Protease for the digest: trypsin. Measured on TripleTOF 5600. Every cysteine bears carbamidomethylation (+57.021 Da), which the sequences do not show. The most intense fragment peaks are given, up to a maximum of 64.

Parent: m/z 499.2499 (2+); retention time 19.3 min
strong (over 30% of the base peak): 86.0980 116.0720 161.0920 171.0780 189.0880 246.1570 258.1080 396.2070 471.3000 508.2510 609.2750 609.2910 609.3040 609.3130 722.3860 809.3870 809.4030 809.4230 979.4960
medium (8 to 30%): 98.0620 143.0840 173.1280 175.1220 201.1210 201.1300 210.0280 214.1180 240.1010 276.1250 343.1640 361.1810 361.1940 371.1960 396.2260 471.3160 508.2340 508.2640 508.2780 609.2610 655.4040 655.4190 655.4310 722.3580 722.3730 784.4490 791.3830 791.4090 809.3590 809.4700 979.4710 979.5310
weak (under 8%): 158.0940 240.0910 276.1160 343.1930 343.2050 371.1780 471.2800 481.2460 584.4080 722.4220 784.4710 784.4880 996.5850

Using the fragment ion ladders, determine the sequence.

Precursor at m/z 499.2499 and 2+, hence neutral mass 996.485 Da.

Series: y; read from: C-terminus; start: water plus a proton (19.018):
y1 175.1220: +156.1042 = R
y2 246.1570: +71.0350 = A
y3 361.1810: +115.0240 = D
y4 508.2510: +147.0700 = F
y5 609.3040: +101.0530 = T
y6 722.3860: +113.0820 = L/I
y7 809.4230: +87.0370 = S
Mass difference, last y ion to MH+: 188.07 = a gap, perhaps G + M, or S + T

b series read N-terminus first; origin at a proton (1.007):
b2 189.0880: +188.0807 = a gap, perhaps G + M, or S + T
b3 276.1160: +87.0280 = S

Sequence with mass gaps: [gap 188.0807]SLTFDAR. I and L are not distinguished.

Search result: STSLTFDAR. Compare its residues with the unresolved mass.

The gap of 188.0807 is ST, calculated 188.080.
Whole peptide: calculated 996.488 Da, measured 996.485.

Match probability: 0.99
Fragment ions:
ion	m/z
imm L/I	86.0980
y(1)-NH3	158.0940
a(2)	161.0920
b(2)-H2O	171.0780
y(1)	175.1220
b(2)	189.0880
y(2)	246.1570
b(3)-H2O	258.1080
b(3)	276.1160
y(3)	361.1810
b(4)-H2O	371.1960
y(7)-H2O^2	396.2070
y(4)	508.2510
y(5)	609.3040
y(6)	722.3860
y(7)-H2O	791.4090
y(7)	809.4230